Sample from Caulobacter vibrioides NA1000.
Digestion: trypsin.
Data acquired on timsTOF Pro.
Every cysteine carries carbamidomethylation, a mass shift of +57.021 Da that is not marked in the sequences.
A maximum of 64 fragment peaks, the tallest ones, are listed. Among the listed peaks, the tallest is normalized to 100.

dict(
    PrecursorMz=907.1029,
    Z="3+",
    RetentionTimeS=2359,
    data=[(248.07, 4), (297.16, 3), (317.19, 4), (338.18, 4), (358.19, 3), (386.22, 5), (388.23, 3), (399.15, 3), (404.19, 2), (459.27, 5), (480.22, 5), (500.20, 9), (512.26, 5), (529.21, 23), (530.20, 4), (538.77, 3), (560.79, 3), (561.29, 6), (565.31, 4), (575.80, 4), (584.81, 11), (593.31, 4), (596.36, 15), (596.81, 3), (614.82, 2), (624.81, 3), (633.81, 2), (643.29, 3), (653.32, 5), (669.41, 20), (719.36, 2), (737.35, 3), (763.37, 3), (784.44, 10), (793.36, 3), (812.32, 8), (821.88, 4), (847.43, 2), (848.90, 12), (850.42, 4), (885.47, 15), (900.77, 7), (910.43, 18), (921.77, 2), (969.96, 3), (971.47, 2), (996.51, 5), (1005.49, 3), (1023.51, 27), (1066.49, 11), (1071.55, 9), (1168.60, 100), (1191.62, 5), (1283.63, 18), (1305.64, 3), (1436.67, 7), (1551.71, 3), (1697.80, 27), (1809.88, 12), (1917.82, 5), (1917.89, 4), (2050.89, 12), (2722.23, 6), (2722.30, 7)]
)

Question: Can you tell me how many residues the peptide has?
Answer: It contains 28 residues.

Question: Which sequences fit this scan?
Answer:
1. HGLGDISTELPAGGMDPGETDPIAAAAR (0.99)

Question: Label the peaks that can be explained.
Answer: {"297.16": "b6++", "317.19": "y3+", "388.23": "y4+", "399.15": "int(DPGE)", "459.27": "y5+", "480.22": "b5+", "500.20": "int(PGETD)", "512.26": "b10++", "529.21": "int(PAGGMD)", "560.79": "b11++", "575.80": "y12-H2O++", "584.81": "y12++", "593.31": "b6+", "624.81": "b13++", "633.81": "y13-NH3++", "653.32": "b14++", "669.41": "y7+", "763.37": "b8-H2O+", "784.44": "y8+", "848.90": "y18++", "885.47": "y9+", "910.43": "b9+", "969.96": "y20++", "996.51": "y10-H2O+", "1005.49": "b10-H2O+", "1023.51": "b10+", "1071.55": "y11+", "1168.60": "y12+", "1191.62": "b12+", "1283.63": "y13+", "1305.64": "b14+", "1436.67": "b15+", "1551.71": "b16+", "1809.88": "y19+", "1917.89": "b20-H2O+", "2050.89": "b21+"}

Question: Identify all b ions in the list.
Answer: b5, b6, b9, b10, b11, b12, b13, b14, b15, b16 and b21.

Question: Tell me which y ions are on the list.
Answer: y3, y4, y5, y7, y8, y9, y11, y12, y13, y18, y19 and y20.

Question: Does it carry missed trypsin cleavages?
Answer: No missed cleavages.